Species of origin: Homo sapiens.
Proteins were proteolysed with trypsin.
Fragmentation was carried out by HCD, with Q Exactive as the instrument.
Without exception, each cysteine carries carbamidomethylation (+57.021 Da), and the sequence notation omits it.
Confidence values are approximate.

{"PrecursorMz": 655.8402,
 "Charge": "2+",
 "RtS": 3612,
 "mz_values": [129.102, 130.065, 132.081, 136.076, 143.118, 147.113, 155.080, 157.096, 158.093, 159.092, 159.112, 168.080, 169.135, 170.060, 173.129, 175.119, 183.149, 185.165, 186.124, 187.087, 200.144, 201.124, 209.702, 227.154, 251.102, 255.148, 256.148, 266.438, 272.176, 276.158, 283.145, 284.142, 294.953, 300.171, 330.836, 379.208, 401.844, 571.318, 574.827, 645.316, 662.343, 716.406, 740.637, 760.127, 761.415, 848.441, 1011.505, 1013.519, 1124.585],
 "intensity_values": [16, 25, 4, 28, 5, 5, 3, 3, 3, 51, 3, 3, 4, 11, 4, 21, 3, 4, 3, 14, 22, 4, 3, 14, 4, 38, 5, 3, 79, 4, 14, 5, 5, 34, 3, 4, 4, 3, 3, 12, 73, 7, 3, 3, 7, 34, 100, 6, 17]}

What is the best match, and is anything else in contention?
1. WLYSVPWGFR (very strong)

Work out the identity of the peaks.
imm Y = 136.076 | y1-NH3 = 158.093 | imm W = 159.092 | y1 = 175.119 | internal-YS = 251.102 | a2 = 272.176 | internal-PW = 284.142 | b2 = 300.171 | y3 = 379.208 | y5-NH3 = 645.316 | y5 = 662.343 | y6 = 761.415 | y7 = 848.441 | y8 = 1011.505 | y9 = 1124.585

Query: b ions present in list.
b2.

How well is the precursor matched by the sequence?
Referenced to the computed m/z of 655.8377, the error is +3.9 ppm.

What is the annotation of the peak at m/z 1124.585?
The peak at m/z 1124.585 is assigned to y9, which represents the last 9 residues (LYSVPWGFR), charge 1+.